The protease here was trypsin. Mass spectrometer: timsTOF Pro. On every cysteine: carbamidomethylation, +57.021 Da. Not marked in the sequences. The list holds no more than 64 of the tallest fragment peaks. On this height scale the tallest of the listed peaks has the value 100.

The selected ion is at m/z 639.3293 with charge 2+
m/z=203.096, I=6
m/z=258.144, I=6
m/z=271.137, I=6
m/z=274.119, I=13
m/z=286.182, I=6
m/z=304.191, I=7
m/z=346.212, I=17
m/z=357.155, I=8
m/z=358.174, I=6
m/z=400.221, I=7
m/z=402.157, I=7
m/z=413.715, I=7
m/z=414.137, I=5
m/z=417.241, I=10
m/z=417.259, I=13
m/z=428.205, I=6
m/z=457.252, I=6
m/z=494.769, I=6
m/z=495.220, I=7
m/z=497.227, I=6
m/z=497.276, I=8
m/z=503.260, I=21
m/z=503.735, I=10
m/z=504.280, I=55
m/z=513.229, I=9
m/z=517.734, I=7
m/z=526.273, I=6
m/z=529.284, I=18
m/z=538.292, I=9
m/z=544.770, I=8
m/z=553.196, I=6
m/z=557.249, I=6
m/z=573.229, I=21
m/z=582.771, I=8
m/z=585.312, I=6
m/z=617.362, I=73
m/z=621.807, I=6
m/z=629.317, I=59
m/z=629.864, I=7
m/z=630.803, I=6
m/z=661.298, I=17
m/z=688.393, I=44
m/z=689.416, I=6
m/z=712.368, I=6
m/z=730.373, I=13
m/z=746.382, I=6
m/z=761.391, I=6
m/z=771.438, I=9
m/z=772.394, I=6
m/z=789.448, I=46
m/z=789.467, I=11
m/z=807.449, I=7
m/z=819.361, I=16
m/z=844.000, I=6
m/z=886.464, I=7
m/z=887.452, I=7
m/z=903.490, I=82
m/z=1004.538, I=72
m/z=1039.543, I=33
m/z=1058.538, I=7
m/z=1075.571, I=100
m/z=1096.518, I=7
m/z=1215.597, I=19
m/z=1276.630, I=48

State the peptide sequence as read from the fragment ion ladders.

At charge 2+, a precursor m/z of 639.3293 gives a neutral mass of 1276.644 Da.

y ions read from the C-terminal end; the starting point is water plus a proton (19.018):
y? 346.212: +327.194 = a stretch of undetermined residues
y? 417.241: +71.029 = A
y? 504.280: +87.039 = S
y? 617.362: +113.082 = L/I
y? 688.393: +71.031 = A
y? 789.448: +101.055 = T
y? 903.490: +114.042 = N
y? 1004.538: +101.048 = T
y? 1075.571: +71.033 = A
The whole peptide (MH+) lies 202.08 above the last y ion, matching a gap that could be A + M, or T + T

b series, N-terminal residue first, counted from a proton (1.007):
b? 274.119: +273.112 = a gap that could be C(+57.02) + L/I, or S + W
b? 661.298: +387.179 = a stretch of undetermined residues

Reading, N- to C-terminus: <202.08>ATNTALSA<327.194> (unresolved stretches are given as masses). Leu and Ile weigh the same, so both are written L.

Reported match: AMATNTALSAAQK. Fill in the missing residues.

202.08: AM, 202.078 by calculation
327.194: AQK, 327.191 by calculation
Calculated mass 1276.645 Da; observed 1276.644 Da.

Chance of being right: 0.99
What each peak is:
mz,ion
258.144,y2-NH3
274.119,b3
346.212,y3
357.155,b4-H2O
358.174,int(SAAQ)
400.221,y4-NH3
417.241,y4
504.280,y5
529.284,y11-H2O²⁺
538.292,y11²⁺
573.229,b6-NH3
617.362,y6
661.298,b7
688.393,y7
771.438,y8-H2O
789.448,y8
886.464,y9-NH3
903.490,y9
1004.538,y10
1058.538,y11-NH3
1075.571,y11